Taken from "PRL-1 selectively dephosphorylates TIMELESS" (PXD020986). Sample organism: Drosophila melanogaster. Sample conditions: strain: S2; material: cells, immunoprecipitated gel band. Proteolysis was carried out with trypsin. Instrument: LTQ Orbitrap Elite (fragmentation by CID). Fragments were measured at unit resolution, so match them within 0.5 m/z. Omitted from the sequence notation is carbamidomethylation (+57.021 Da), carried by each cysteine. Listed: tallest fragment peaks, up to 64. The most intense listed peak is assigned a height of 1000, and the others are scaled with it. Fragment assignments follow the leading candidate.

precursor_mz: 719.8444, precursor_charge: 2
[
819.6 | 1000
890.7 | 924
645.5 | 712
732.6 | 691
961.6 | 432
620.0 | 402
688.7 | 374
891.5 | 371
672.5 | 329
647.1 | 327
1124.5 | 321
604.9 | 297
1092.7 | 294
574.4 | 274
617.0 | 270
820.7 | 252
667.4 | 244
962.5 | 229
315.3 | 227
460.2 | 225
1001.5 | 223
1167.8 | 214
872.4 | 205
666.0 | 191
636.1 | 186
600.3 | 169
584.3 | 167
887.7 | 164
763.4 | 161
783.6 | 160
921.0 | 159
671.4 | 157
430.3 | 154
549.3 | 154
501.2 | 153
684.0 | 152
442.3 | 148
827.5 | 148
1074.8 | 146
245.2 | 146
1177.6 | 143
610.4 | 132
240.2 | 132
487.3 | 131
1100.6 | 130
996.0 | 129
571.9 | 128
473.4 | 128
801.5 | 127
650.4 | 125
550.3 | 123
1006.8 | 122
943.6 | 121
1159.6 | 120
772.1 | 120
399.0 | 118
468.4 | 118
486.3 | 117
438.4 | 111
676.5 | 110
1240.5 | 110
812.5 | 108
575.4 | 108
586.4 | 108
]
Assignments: 315.3: y(3)+; 487.3: y(5)+; 574.4: y(6)+; 645.5: y(7)+; 732.6: y(8)+; 819.6: y(9)+; 890.7: y(10)+; 961.6: y(11)+; 1092.7: y(12)+; 549.3: b(6)+; 1124.5: b(13)+; 801.5: y(9)-H2O+; 943.6: y(11)-H2O+; 460.2: b(5)-H2O+; 1177.6: b(14)-H2O+; 575.4: y(6)+ isotope; 820.7: y(9)+ isotope; 891.5: y(10)+ isotope; 962.5: y(11)+ isotope
Top candidate: TSSAMAASSASATAPK
Reliability: confident, 99%
Molecular formula: C57H99N17O24S
Precursor mass error: -1.9 ppm
Backbone bonds with an ion: 9 of 15
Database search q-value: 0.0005
Protein's organism: Drosophila melanogaster
Stretches of unproven order: T1-A4, A12-T13, A14-K16